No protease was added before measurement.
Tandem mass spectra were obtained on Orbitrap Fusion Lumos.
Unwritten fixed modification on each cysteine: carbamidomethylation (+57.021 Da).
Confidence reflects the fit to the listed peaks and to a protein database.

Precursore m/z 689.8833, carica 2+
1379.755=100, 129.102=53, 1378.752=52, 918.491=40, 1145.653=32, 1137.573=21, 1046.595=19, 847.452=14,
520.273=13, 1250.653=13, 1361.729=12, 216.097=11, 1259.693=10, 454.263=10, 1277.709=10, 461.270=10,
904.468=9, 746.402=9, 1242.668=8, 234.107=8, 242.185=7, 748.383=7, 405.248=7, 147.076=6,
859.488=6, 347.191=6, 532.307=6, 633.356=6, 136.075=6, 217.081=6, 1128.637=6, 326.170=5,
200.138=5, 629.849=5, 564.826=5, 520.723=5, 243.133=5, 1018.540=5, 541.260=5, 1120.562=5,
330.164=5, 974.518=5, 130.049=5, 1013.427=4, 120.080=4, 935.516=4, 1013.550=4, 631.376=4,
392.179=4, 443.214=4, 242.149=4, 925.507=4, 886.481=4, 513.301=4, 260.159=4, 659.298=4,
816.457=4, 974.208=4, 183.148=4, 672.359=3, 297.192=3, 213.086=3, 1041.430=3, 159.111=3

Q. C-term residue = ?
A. T, threonine.

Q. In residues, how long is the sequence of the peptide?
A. 12 amino acid residues.

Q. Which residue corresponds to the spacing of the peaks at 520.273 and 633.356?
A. The gap amounts to 113.083; the matching residue is leucine or isoleucine (L/I) at residue mass 113.084.

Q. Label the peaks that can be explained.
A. 234.107 is y2, 461.270 is y4, 532.307 is y5, 631.376 is y6, 746.402 is y7, 859.488 is y8, 974.518 is y9, 1137.573 is y10, 1250.653 is y11, 242.185 is b2, 405.248 is b3, 520.273 is b4, 633.356 is b5, 748.383 is b6, 847.452 is b7, 918.491 is b8, 1145.653 is b10, 1259.693 is b11, 216.097 is y2-H2O, 217.081 is y2-NH3, 1242.668 is b11-NH3, 1378.752 is precursor, 200.138 is int. AK, 392.179 is int. LYD, 443.214 is int. DIDV, 136.075 is immonium Y

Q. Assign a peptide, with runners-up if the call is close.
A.
  KLYDIDVAKVNT | very high

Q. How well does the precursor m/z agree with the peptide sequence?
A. With a calculated m/z of 689.8825, the error comes to +1.2 ppm.

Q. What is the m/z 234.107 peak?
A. Assignment for m/z 234.107: y2, i.e. the last 2 residues (NT), charge 1+.

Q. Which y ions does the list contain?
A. y2, y4, y5, y6, y7, y8, y9, y10 and y11.